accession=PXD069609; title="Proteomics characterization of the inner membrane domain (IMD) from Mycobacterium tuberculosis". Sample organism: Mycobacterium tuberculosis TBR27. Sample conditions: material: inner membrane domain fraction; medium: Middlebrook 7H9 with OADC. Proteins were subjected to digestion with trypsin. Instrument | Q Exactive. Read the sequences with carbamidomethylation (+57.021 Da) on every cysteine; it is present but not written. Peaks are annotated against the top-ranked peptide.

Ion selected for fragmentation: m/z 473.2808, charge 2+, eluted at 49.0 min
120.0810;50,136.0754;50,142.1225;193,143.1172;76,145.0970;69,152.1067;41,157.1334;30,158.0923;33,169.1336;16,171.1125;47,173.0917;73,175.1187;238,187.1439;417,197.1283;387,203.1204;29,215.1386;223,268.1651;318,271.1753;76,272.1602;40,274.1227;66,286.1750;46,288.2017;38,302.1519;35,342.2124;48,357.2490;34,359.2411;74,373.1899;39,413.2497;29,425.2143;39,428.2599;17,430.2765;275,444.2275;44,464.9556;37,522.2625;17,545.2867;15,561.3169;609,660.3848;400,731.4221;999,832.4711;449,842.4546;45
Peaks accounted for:
- 175.1187: y1+
- 288.2017: y2+
- 359.2411: y3+
- 430.2765: y4+
- 561.3169: y5+
- 660.3848: y6+
- 731.4221: y7+
- 832.4711: y8+
- 215.1386: b2+
- 286.1750: b3+
- 158.0923: y1-NH3+
- 271.1753: y2-NH3+
- 342.2124: y3-NH3+
- 413.2497: y4-NH3+
- 197.1283: b2-H2O+
- 268.1651: b3-H2O+
- 187.1439: a2+
- 143.1172: internal-AV-CO
- 145.0970: internal-TA-CO
- 171.1125: internal-AV
- 173.0917: internal-TA
- 272.1602: internal-TAV
- 274.1227: internal-MAA
- 302.1519: internal-AVM
- 373.1899: internal-AVMA
Suggested sequence: ITAVMAALR
Estimated confidence: high, 99%
Formula: C41H76N12O11S; Monoisotopic mass: 944.5477 Da; Backbone bonds with an ion: 8 of 8; Neutral mass: 944.547 Da; Stretches of unproven order: none